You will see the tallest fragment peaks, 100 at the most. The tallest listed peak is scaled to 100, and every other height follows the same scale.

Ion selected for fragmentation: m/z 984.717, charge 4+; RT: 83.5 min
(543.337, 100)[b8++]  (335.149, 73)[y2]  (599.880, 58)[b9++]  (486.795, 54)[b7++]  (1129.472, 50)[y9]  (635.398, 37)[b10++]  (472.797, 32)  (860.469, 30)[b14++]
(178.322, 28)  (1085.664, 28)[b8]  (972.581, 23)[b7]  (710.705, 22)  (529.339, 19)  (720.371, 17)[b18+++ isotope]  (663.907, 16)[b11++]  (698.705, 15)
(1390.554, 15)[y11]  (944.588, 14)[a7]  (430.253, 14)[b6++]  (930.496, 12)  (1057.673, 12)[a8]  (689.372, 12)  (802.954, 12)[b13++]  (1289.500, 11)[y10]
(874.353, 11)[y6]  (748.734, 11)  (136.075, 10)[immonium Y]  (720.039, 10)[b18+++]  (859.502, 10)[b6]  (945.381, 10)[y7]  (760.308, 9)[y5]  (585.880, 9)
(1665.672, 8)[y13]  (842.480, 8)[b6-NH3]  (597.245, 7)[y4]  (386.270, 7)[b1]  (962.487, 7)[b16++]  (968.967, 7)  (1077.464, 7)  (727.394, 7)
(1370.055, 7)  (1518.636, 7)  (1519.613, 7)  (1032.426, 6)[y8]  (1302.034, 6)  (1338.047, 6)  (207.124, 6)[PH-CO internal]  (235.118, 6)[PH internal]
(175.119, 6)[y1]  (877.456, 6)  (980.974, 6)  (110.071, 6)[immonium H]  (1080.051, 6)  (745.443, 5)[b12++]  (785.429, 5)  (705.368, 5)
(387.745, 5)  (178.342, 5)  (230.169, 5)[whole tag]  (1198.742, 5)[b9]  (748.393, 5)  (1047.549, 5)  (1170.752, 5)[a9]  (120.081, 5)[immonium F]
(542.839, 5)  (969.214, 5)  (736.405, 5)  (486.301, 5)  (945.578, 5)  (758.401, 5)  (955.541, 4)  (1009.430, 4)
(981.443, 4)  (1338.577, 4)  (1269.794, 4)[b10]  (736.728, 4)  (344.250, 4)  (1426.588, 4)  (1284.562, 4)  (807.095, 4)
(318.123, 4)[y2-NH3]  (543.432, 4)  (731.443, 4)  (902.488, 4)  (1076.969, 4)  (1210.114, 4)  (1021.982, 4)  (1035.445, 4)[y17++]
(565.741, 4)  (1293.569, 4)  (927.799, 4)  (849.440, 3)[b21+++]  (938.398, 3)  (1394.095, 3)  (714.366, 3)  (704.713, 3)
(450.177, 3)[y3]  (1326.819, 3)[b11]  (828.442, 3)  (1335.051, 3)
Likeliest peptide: [TMT6plex]-RPYGVGLLIAGYDDM[Oxidation]GPHIFQTC[Carbamidomethyl]PSANYFDC[Carbamidomethyl]R (confidence 0.99)
PTMs: a TMT 6/10/11-plex tag on the N-terminus, oxidation on M15, carbamidomethylation on C23 and carbamidomethylation on C31
Chemical formula: C172[13C]4H260N45[15N]O51S3
Matched intensity: 66%
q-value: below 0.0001
Protein match: Proteasome subunit alpha type-1 (PSMA1, P25786)
Precursor neutral mass: 3934.839 Da

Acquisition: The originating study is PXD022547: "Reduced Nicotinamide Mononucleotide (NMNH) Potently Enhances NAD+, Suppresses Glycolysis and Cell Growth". Source organism: Homo sapiens. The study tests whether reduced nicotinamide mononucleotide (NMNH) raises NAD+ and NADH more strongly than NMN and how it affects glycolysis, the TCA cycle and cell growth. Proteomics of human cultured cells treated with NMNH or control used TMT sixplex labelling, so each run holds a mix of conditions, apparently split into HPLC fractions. Sample conditions: material: cultured cells. For digestion, trypsin was used. Spectra from Orbitrap Fusion Lumos, fragmentation method HCD.